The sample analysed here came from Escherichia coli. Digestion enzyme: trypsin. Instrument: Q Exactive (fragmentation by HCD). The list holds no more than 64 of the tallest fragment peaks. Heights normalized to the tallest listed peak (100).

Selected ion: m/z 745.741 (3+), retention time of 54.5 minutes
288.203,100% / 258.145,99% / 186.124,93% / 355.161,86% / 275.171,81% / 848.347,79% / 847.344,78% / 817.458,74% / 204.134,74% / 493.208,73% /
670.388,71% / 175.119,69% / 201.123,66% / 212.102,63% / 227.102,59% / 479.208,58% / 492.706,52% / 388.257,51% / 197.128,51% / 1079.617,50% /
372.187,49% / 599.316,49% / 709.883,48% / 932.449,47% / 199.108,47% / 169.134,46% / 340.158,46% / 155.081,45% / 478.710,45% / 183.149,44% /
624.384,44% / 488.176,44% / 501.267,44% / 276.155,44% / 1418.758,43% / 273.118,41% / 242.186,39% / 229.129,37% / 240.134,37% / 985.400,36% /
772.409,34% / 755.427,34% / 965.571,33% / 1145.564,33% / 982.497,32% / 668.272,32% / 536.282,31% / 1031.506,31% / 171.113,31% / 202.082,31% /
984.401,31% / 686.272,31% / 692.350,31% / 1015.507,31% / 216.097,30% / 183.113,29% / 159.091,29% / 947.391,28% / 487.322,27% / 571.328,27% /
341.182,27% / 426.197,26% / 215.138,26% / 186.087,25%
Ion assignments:
mz,ion
204.134,y2 +GK
275.171,y3 +A
388.257,y4 +I
487.322,y5 +V
624.384,y6 +H
755.427,y7 +M
965.571,y9 +PL
1079.617,y11 +GG
1418.758,y15
709.883,y15++
571.328,b5
670.388,b6 +V
817.458,b7 +F
186.124,y2-H2O
258.145,y3-NH3
212.102,internal PGG
273.118,internal NSA
372.187,internal NSAV
Ranking:
  K[+57.0215]LNSAVFPGGQGGPLMHVIAGK [35%]
  [+57.0215]-KLNSAVFPGGQGGPLMHVIAGK [35%]
Same sequence; the site is what is uncertain.
Precursor neutral mass: 2234.201 Da